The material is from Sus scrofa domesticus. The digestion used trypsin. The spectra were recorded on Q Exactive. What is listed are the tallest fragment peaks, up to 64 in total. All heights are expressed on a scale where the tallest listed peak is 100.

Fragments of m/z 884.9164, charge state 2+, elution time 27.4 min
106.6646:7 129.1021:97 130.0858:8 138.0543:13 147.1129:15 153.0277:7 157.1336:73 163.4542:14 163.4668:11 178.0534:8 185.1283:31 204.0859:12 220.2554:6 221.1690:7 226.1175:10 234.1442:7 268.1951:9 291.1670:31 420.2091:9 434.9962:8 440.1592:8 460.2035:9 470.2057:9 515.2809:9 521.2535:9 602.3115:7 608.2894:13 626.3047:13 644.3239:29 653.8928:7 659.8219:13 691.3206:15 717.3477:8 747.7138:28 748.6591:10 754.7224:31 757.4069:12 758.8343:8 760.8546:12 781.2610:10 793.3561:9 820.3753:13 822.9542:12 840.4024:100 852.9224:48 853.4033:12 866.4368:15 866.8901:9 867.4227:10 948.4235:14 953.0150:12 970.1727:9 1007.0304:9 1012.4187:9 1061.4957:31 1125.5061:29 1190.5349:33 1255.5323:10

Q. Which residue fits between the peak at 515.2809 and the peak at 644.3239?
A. Gap: 129.0430 | Match: glutamate (E) | Residue mass: 129.0426

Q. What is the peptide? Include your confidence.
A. AISDKELQEM(+15.99)STEGSK
Probability correct: 99%
Alternatives: none found

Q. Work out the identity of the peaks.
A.
y1 147.1129
y2 234.1442
y3 291.1670
y4 420.2091
y5 521.2535
y6 608.2894
y9 1012.4187
y10 1125.5061
b2 185.1283
b5 515.2809
b6 644.3239
b7 757.4069
y1-18 129.1021
y1-17 130.0858
y7-64 691.3206
y9-64 948.4235
y15-18^2 840.4024
b6-18 626.3047
a2 157.1336
int(SDKE) 460.2035

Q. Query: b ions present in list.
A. b2, b5, b6 and b7.